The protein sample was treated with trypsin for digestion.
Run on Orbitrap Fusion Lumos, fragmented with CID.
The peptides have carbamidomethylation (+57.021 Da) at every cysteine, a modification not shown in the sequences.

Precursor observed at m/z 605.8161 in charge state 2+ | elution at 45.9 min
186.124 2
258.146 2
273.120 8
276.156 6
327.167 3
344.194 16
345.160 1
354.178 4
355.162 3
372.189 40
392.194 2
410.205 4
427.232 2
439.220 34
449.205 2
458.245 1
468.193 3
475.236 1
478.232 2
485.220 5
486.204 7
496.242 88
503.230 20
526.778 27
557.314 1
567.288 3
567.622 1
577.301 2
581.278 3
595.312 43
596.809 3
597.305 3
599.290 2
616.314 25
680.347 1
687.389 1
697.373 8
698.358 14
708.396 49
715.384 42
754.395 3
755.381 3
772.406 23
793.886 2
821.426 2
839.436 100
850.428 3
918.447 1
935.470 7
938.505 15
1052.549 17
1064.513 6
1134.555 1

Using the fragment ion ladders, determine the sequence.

In neutral form, the 2+ precursor at m/z 605.8161 has a mass of 1209.618 Da.

y ions read from the C-terminal end; the starting point is water plus a proton (19.018):
y2 276.156: +257.138 = tentatively E + K, or R + T, order unknown
y3 439.220: +163.064 = Y
y4 496.242: +57.022 = G
y5 595.312: +99.070 = V
y6 708.396: +113.084 = L/I
y7 839.436: +131.040 = M
y8 938.505: +99.069 = V
y9 1052.549: +114.044 = N
Subtract the last y ion from the whole peptide (MH+): 158.08 = tentatively A + S, or G + T, order unknown

b ladder from the N-terminus, baseline proton = 1.007:
b 273.120: +272.113 = a gap of unknown composition
b 372.189: +99.069 = V
b 503.230: +131.041 = M
b 616.314: +113.084 = L/I
b 715.384: +99.070 = V
b 772.406: +57.022 = G
b 935.470: +163.064 = Y
b 1064.513: +129.043 = E
Whole peptide (MH+, less water) minus the last b ion: 128.10 = K

Sequence with mass gaps: [gap 158.08]NVMLVGYEK. Each L may be isoleucine.

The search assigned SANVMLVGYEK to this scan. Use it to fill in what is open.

158.08 = SA (calculated 158.069)
Total: 1209.606 Da calculated, 1209.618 Da from the precursor.

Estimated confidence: strong
Assigned peaks: 258.146 is y2-H2O, 273.120 is b3, 276.156 is y2, 344.194 is a4, 345.160 is internal NVM, 354.178 is b4-H2O, 355.162 is b4-NH3, 372.189 is b4, 439.220 is y3, 449.205 is internal VGYE, 458.245 is internal NVML, 475.236 is a5, 478.232 is y4-H2O, 485.220 is b5-H2O, 486.204 is b5-NH3, 496.242 is y4, 503.230 is b5, 526.778 is y9++, 577.301 is y5-H2O, 595.312 is y5, 596.809 is prec-H2O++, 597.305 is prec-NH3++, 599.290 is b6-NH3, 616.314 is b6, 687.389 is a7, 697.373 is b7-H2O, 698.358 is b7-NH3, 708.396 is y6, 715.384 is b7, 754.395 is b8-H2O, 755.381 is b8-NH3, 772.406 is b8, 821.426 is y7-H2O, 839.436 is y7, 918.447 is b9-NH3, 935.470 is b9, 938.505 is y8, 1052.549 is y9, 1064.513 is b10